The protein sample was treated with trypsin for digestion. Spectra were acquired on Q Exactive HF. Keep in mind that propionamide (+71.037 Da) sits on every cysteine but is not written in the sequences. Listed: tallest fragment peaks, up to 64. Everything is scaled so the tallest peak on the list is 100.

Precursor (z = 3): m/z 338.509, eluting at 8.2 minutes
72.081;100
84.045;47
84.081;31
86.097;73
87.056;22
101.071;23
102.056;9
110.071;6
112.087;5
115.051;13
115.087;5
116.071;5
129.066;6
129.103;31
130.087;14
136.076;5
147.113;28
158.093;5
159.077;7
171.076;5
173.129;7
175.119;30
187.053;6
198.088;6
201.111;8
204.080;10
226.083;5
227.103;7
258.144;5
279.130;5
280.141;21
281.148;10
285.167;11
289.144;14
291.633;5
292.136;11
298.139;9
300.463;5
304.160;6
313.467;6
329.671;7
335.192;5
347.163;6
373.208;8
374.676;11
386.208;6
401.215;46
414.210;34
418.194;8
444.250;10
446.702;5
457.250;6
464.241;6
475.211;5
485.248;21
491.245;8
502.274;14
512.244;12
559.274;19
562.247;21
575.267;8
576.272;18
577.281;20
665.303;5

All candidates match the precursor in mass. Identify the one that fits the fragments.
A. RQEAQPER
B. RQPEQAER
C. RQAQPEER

A, that is, RQEAQPER.

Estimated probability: 99%
Fragment ions: 84.045 -> imm E-H2O | 101.071 -> imm Q | 102.056 -> imm E | 112.087 -> imm R-NH3 | 158.093 -> y1-NH3 | 175.119 -> y1 | 201.111 -> y3++ | 285.167 -> b2 | 304.160 -> y2 | 401.215 -> y3 | 414.210 -> b3 | 457.250 -> a4 | 485.248 -> b4 | 512.244 -> y4-NH3